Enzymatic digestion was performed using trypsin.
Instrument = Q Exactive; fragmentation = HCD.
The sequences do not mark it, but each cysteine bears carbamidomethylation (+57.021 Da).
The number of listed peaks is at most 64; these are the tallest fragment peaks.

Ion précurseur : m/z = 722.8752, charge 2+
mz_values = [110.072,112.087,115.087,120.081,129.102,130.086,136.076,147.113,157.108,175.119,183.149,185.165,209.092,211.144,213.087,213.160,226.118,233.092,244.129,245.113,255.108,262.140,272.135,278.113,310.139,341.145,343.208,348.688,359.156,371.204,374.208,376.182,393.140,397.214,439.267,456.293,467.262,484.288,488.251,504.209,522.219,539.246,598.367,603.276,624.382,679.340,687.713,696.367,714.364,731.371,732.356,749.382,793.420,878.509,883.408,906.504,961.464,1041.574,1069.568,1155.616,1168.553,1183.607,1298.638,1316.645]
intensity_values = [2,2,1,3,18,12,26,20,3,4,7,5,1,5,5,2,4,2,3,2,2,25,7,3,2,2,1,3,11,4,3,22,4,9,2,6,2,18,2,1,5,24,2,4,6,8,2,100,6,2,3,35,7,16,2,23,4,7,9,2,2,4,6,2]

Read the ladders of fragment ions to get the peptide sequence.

A neutral mass of 1443.736 Da follows from the precursor at m/z 722.8752 with charge 2+.

Here is the y series, read from the C-terminus and starting from water plus a proton (19.018):
y1 147.113: +128.095 = K
y2 262.140: +115.027 = D
y3 376.182: +114.042 = N
y4 539.246: +163.064 = Y
y6 749.382: +210.136 = perhaps L/I + P (order unknown)
y8 961.464: +212.082 = perhaps D + P (order unknown)
What is left from the last y ion to MH+: 483.28 = a gap that this step does not resolve

b series read N-terminus first; origin at a proton (1.007):
b2 272.135: +271.128 = perhaps D + R (order unknown)
b3 371.204: +99.069 = V
b4 484.288: +113.084 = L/I
b6 696.367: +212.079 = perhaps D + P (order unknown)
b7 793.420: +97.053 = P
b8 906.504: +113.084 = L/I
b9 1069.568: +163.064 = Y
b10 1183.607: +114.039 = N
b11 1298.638: +115.031 = D
Last b -> MH+ - H2O (whole peptide): 128.09 = K

Result: [271.128 Da]VL[212.079 Da]PLYNDK, incomplete where a mass is shown. L = Leu or Ile.

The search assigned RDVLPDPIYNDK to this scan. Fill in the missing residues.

- RD: calculated 271.128, observed 271.128
- PD: calculated 212.080, observed 212.079
The peptide's calculated mass is 1443.736 Da.

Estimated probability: 99%
Identified fragments: 696.367 (b6) | 749.382 (y6) | 136.076 (Y immonium) | 262.140 (y2) | 539.246 (y4) | 906.504 (b8) | 376.182 (y3) | 147.113 (y1) | 484.288 (b4) | 129.102 (y1-H2O) | 878.509 (a8) | 130.086 (y1-NH3) | 359.156 (y3-NH3) | 397.214 (b7++) | 1069.568 (b9) | 679.340 (b6-NH3) | 793.420 (b7) | 1041.574 (a9) | 183.149 (int. LP-CO) | 272.135 (b2) | 1298.638 (b11) | 714.364 (p-NH3++) | 456.293 (a4) | 213.087 (int. PD) | 185.165 (int. VL-CO) | 522.219 (y4-NH3) | 211.144 (int. LP) | 603.276 (int. PIYND) | 393.140 (int. YND) | 1183.607 (b10) | 371.204 (b3) | 961.464 (y8) | 278.113 (int. YN) | 244.129 (y2-H2O) | 374.208 (int. PIY) | 348.688 (b6++) | 732.356 (y6-NH3) | 255.108 (b2-NH3) | 467.262 (b4-NH3) | 488.251 (int. PIYN) | 213.160 (int. VL) | 245.113 (y2-NH3) | 1155.616 (a10) | 112.087 (R-NH3 immonium) | 731.371 (y6-H2O) | 310.139 (int. PDP) | 343.208 (a3)